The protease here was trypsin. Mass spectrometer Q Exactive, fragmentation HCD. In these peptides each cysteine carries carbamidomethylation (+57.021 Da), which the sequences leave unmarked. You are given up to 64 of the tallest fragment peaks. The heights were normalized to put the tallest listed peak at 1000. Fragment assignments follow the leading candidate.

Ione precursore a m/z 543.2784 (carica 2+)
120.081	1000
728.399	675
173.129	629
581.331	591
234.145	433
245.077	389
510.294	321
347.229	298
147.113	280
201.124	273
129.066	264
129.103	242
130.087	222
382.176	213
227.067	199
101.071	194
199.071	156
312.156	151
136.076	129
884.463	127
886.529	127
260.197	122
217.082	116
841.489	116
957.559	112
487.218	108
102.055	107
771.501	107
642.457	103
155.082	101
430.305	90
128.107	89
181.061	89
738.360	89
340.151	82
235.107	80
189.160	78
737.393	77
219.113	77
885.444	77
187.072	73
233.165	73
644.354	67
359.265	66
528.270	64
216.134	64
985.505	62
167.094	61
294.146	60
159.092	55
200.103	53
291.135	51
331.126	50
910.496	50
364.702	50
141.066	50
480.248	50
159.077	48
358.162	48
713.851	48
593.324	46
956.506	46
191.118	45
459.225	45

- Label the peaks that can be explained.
  y(1) (147.11) | y(2) (234.15) | y(3) (347.23) | y(4) (510.29) | y(5) (581.33) | y(6) (728.40) | y(6) 2+ (364.70) | y(7) (841.49) | y(8) (956.51) | b(2) (245.08) | b(3) (358.16) | y(1)-H2O (129.10) | y(1)-NH3 (130.09) | y(2)-H2O (216.13) | b(2)-H2O (227.07) | b(3)-H2O (340.15) | b(4)-H2O (487.22) | a(1) (102.06) | a(2) (217.08) | int(LS-CO) (173.13) | int(FA-CO) (191.12) | int(LS) (201.12) | int(FA) (219.11) | int(AY) (235.11) | int(FAY) (382.18) | immonium F (120.08) | immonium Y (136.08)

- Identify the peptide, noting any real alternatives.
  EDIFAYLSK (confidence 0.99)

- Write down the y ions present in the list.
  y1, y2, y3, y4, y5, y6, y7 and y8.